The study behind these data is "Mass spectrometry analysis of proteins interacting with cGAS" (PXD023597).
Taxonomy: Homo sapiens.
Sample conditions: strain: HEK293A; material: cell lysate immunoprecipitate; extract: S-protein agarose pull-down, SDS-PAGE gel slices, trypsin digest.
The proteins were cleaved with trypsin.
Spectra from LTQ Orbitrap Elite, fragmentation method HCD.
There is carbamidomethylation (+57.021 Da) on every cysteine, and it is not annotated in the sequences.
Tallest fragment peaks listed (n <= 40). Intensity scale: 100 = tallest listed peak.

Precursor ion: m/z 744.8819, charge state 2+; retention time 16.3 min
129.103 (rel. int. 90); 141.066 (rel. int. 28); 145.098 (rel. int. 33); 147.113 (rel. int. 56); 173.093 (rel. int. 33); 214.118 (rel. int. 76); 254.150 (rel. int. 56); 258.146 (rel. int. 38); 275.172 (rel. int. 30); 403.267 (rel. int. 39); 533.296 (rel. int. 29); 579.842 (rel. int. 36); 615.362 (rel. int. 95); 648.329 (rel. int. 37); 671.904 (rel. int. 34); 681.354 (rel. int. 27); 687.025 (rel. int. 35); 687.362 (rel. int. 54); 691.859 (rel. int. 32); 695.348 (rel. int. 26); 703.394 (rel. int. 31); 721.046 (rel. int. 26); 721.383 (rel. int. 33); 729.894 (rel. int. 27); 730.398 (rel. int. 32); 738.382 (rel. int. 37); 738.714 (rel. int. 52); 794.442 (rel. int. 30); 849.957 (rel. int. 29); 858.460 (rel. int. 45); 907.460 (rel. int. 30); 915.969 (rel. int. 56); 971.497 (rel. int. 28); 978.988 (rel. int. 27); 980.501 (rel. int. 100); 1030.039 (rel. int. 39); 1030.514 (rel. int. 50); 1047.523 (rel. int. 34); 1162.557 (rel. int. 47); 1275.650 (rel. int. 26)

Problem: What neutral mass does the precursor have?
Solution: The calculation (m/z − 1.00728) × 2 returns 1487.749 Da.

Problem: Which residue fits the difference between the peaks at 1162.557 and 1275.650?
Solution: The interval measures 113.093 and matches leucine or isoleucine (L/I), residue mass 113.084.

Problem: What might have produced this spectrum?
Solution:
  VNLDSEQAVKEEK, almost certain

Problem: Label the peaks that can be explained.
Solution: 147.113 -> y1+; 533.296 -> y4+; 703.394 -> y6+; 1047.523 -> y9+; 1162.557 -> y10+; 1275.650 -> y11+; 695.348 -> y12++; 214.118 -> b2+; 129.103 -> y1-H2O+; 258.146 -> y2-H2O+; 1030.514 -> y9-NH3+

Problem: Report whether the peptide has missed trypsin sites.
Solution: Total missed: 1 (after K10).

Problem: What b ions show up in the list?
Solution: b2.

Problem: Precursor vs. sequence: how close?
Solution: A theoretical m/z of 744.8807 puts the error at +1.7 ppm.